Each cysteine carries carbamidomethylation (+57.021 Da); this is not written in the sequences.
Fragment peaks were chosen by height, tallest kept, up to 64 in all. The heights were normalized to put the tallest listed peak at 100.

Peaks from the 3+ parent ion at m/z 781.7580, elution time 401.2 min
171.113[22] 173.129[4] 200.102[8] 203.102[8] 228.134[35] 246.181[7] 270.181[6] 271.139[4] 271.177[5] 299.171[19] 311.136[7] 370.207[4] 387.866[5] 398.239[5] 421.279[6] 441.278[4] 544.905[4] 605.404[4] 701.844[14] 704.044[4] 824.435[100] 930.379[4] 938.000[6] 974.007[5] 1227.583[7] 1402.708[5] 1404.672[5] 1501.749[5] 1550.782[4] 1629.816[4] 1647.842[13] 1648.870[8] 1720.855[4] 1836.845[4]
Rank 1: AVVQAGAVPPLIALLSHDDDDVK
Confidence: 90%
Chemical formula: C104H171N27O34; Calculated mass: 2342.2482 Da; Precursor mass error: +1.7 ppm; Matched intensity: 66%; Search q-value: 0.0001; Measured neutral mass: 2342.252 Da
Explained peaks: 246.181 (y(2)), 930.379 (y(8)), 1227.583 (y(11)), 824.435 (y(15)²⁺), 938.000 (y(18)²⁺), 171.113 (b(2)), 270.181 (b(3)), 398.239 (b(4)), 200.102 (QA internal), 228.134 (VQ internal), 299.171 (VQA internal), 421.279 (PPLI internal), 605.404 (PPLIAL internal)

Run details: Material from Trichoplax sp. H2 was analysed. Recorded for this sample: material: whole animals. Digestion of the proteins employed trypsin. Spectra from Q Exactive, fragmentation method HCD.